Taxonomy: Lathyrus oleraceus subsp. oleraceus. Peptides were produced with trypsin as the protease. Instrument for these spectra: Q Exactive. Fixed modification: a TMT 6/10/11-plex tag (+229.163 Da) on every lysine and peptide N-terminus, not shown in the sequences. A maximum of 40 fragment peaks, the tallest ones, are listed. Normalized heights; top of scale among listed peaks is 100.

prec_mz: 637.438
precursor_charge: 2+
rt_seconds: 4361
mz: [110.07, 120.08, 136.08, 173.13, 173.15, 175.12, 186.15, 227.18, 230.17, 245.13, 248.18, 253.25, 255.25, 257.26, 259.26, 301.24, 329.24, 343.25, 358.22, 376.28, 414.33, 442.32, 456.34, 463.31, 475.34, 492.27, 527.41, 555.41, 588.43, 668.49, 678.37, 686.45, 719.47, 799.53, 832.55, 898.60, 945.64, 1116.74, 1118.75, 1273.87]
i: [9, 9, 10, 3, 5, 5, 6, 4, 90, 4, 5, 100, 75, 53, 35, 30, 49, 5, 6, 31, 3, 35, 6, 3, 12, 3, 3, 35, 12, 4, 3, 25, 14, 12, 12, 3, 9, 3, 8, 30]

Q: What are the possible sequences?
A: VIIMLVK
Estimated confidence: 0.99

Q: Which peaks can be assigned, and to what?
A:
230.17  intact tag
329.24  b1
555.41  b3
442.32  b2
376.28  y1
301.24  a1
1273.87  precursor
686.45  b4
719.47  y4
588.43  y3
475.34  y2
832.55  y5
799.53  b5
945.64  y6
358.22  internal IIM
414.33  a2
527.41  a3
898.60  b6

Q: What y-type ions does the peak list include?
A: y1, y2, y3, y4, y5 and y6.

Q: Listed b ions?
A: b1, b2, b3, b4, b5 and b6.

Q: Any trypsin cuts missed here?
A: None were missed.

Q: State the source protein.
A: 6-phosphogluconate dehydrogenase, decarboxylating (KIW84_035858, A0A9D4Y793, Pisum sativum), residues 74 to 80.